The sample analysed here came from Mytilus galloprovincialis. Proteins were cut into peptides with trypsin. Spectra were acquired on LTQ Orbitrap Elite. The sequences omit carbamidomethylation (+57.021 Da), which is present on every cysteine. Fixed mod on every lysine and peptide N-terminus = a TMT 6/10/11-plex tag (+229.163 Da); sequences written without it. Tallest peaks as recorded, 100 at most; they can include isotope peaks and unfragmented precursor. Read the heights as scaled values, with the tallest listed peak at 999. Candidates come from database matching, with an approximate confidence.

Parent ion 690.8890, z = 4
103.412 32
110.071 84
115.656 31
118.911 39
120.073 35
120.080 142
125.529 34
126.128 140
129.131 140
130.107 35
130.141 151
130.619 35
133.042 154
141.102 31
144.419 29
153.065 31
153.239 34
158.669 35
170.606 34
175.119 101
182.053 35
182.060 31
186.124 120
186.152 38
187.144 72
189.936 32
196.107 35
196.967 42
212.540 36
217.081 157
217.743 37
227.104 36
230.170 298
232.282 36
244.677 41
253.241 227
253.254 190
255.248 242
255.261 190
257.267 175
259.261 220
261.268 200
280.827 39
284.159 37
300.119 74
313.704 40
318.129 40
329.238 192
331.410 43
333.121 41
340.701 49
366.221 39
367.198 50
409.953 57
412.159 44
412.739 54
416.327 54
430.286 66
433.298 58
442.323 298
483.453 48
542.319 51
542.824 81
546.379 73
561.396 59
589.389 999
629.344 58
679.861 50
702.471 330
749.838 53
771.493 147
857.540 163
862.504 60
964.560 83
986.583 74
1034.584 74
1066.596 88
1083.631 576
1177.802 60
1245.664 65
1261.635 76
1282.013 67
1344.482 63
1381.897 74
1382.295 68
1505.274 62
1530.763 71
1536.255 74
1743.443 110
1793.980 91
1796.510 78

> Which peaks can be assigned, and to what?
175.119: y1+ +R, 857.540: y5+, 986.583: y6+ +E, 1083.631: y7+ +P, 542.319: y7++, 329.238: b1+ +V, 442.323: b2+ +L, 589.389: b3+ +F, 702.471: b4+ +I, 862.504: b5+ +C, 1034.584: b7+ +TA, 1066.596: y7-NH3+, 561.396: a3+, 300.119: int. TDT-H2O, 318.129: int. TDT, 333.121: int. CTA, 120.080: immonium F, 133.042: immonium C(cam), 230.170: cleaved tag, 126.128: reporter, 129.131: reporter, 130.141: reporter

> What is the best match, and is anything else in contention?
VLFICTANVTDTIPEPLKDR
Probability correct: 99%
Lower-ranked matches: none in contention

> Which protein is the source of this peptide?
endopeptidase La (MGAL_10B003575, A0A8B6GU80), residues 184 to 203.

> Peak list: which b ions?
b1, b2, b3, b4, b5 and b7.